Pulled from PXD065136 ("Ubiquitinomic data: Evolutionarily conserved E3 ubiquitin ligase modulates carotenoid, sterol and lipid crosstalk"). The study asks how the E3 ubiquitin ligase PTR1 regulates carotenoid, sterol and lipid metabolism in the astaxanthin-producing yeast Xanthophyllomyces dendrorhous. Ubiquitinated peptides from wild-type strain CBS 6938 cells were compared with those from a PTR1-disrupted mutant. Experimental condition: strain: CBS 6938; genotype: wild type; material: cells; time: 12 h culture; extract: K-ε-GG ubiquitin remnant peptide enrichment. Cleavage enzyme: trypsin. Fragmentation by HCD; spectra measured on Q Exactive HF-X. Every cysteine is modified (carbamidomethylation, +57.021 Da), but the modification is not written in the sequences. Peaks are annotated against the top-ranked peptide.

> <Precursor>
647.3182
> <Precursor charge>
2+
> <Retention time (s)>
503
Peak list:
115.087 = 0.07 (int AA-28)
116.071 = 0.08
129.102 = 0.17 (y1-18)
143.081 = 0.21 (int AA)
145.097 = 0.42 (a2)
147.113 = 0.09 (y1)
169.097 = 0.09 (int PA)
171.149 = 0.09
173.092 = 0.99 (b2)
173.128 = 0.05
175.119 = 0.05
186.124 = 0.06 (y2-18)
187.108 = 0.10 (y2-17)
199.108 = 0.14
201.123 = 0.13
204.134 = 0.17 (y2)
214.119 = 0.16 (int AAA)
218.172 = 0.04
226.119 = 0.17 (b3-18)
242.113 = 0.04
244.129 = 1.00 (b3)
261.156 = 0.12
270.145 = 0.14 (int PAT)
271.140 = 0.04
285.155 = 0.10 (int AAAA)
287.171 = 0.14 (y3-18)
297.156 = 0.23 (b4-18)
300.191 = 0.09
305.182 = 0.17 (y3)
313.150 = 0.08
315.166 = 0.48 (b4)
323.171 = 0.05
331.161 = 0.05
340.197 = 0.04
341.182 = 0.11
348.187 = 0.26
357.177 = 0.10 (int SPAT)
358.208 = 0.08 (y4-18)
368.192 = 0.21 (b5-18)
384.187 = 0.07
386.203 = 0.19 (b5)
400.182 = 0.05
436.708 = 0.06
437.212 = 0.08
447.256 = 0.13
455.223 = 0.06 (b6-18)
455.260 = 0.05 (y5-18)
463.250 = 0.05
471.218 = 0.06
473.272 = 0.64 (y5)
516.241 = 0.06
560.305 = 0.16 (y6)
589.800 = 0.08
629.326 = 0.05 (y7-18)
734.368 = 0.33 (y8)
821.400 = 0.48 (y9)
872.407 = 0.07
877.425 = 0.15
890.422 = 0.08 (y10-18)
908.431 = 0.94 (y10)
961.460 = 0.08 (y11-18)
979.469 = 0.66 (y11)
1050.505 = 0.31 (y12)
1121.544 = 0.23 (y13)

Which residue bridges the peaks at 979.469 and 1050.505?
The difference is 71.036, which corresponds to alanine (A), residue mass 71.037.

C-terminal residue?
Lysine, i.e. K.

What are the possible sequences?
TAAAASSSSSPATGK (prob. 99%)

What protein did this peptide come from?
Cell cycle-regulated histone H1-binding protein (A0A0F7SRD7), residues 407 to 421.

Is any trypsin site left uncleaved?
There are none.

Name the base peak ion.
The ion at m/z 244.129 is b3, corresponding to the first 3 residues (TAA), charge 1+.

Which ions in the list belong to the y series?
y1, y2, y3, y5, y6, y8, y9, y10, y11, y12 and y13.